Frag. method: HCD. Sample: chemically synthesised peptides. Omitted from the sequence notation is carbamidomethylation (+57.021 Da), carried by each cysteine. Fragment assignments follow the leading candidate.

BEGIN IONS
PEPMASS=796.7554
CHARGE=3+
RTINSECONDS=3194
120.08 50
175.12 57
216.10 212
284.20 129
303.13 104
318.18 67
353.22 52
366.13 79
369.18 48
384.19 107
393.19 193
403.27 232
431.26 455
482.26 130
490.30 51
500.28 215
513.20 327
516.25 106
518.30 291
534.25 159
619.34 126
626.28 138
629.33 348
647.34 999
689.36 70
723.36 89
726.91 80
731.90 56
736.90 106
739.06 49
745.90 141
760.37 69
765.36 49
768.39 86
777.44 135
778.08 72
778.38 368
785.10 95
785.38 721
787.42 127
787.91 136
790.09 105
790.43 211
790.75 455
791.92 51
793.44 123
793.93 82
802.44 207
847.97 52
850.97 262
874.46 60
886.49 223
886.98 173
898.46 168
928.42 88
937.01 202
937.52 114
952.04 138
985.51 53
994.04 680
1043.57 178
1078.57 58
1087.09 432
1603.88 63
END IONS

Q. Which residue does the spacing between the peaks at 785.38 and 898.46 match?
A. The match is leucine or isoleucine (L/I): gap 113.08, residue mass 113.08.

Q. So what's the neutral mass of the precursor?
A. 2387.244 Da; that is (m/z − 1.00728) times 3.

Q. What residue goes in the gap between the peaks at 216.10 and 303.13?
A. Delta = 87.03; match: serine (S) (residue mass 87.03).

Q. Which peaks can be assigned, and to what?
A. y_1+ 175.12 | y_7+ 785.38 | y_7++ 393.19 | y_8+ 898.46 | y_13++ 726.91 | y_14++ 777.44 | y_16++ 886.49 | y_17++ 937.01 | y_18++ 994.04 | y_19++ 1043.57 | y_20++ 1087.09 | b_2+ 216.10 | b_3+ 303.13 | b_5+ 516.25 | b_13++ 689.36 | b_14++ 745.90 | b_15+ 1603.88 | b_15++ 802.44 | b_16++ 850.97 | y_18-NH3++ 985.51 | y_20-NH3++ 1078.57 | b_4-H2O+ 384.19 | b_14-H2O++ 736.90 | b_15-H2O++ 793.44 | b_15-NH3++ 793.93 | prec-H2O+++ 790.75 | F immonium 120.08

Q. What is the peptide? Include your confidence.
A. TNSVNTAFTALRTLIPTEPADR
Probability correct: 0.99

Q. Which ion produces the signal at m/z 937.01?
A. The ion observed at m/z 937.01 is y_17++. It represents the last 17 residues (TAFTALRTLIPTEPADR), charge 2+.

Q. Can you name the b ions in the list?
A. b2, b3, b5, b13, b14, b15 and b16.

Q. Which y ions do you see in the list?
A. y1, y7, y8, y13, y14, y16, y17, y18, y19 and y20.